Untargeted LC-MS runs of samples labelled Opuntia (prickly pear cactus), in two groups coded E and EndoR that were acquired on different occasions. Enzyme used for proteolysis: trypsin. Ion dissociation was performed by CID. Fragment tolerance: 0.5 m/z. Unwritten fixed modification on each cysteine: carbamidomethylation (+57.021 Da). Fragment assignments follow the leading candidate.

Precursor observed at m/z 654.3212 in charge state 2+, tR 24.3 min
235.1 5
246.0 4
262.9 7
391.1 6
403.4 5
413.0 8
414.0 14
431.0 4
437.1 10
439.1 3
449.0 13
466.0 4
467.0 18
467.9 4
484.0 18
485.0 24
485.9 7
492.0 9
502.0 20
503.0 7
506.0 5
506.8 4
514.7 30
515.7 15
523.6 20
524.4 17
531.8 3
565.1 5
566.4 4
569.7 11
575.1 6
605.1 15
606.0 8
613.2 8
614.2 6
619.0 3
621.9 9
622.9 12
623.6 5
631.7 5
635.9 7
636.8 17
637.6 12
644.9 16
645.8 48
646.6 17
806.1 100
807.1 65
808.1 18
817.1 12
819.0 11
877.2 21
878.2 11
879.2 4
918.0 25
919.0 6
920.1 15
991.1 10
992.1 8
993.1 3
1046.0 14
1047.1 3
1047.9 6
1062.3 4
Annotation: y3 +YVR (437.1), y7 (806.1), y8 +A (877.2), y8++ (439.1), y9 +N (991.1), y10 +A (1062.3), y11++ +S (575.1), b3 +TGS (246.0), b5 +AN (431.0), b6 +A (502.0), y5-NH3 (605.1), b5-H2O (413.0), b5-NH3 (414.0), b6-H2O (484.0), b6-NH3 (485.0), precursor-H2O++ (644.9), b6-NH3 M+1 (485.9), b6 M+1 (503.0), y7 M+1 (807.1), y8 M+1 (878.2), y9 M+1 (992.1)
Top candidate: TGSANAPSNAYVR
Assignment confidence: 99%
Alternative assignments: none
Calculated monoisotopic mass: 1306.6266 Da
Mass error: +1.0 ppm
Share of listed intensity explained: 45%
Measured neutral mass: 1306.628 Da
Order not shown by the fragments: T1-G2, P7-A10, Y11-R13